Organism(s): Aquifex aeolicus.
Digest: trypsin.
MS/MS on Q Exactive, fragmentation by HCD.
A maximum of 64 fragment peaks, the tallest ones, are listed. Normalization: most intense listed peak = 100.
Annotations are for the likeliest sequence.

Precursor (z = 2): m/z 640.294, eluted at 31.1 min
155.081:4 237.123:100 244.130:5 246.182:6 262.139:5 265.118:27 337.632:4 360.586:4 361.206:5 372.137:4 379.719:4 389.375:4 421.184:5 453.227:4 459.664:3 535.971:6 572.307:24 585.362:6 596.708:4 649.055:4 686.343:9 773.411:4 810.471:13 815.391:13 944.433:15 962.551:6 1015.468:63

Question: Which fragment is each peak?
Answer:
mz,ion
262.14,y2
361.21,y3
572.31,y5
686.34,y6
815.39,y7
944.43,y8
1015.47,y9
265.12,b2
244.13,y2-H2O
237.12,a2

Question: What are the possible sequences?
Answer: TYAEENPNVDK
Certainty: secure
Other possibilities: nothing close

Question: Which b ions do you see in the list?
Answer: b2.

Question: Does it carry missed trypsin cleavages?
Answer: Count: 0.